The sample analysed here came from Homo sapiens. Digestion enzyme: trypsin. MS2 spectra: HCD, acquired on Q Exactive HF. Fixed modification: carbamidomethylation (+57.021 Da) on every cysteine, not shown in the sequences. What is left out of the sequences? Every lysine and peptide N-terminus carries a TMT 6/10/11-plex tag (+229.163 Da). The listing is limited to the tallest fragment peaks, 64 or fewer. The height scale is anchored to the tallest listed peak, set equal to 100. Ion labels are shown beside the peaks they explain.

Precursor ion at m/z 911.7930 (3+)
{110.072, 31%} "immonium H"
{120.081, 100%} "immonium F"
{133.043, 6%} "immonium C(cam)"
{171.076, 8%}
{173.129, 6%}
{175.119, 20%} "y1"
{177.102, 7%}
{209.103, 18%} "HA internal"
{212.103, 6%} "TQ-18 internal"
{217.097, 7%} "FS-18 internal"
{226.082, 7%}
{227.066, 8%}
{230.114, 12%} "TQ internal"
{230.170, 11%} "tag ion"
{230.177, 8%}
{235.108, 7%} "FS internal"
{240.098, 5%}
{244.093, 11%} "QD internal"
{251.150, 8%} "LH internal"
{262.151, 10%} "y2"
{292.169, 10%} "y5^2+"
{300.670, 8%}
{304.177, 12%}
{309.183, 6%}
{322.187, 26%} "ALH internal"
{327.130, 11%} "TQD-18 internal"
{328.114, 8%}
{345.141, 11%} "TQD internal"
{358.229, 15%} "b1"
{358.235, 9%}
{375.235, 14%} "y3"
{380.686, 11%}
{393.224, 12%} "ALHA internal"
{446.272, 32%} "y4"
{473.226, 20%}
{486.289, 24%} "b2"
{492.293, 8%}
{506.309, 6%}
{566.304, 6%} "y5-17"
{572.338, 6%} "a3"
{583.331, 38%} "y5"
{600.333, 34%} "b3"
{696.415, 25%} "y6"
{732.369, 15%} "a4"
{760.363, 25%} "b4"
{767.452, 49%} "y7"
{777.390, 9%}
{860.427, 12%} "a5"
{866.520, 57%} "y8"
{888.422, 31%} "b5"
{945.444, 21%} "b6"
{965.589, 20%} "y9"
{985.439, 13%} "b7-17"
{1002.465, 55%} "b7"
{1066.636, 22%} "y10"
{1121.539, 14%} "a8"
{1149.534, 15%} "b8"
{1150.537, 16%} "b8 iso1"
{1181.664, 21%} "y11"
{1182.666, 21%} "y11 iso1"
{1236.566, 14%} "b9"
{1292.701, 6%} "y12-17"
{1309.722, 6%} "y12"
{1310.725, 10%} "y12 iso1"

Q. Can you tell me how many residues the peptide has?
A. It has 23 residues.

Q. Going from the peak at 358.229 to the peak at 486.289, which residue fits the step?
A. Subtraction gives 128.060, which matches the residue mass of glutamine (Q) (128.059).

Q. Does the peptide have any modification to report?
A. No modifications to list.

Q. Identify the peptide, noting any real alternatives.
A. {"QQNCQGGFSSTQDTVVALHALSR": "99%"}

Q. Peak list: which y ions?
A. y1, y2, y3, y4, y5, y6, y7, y8, y9, y10, y11 and y12.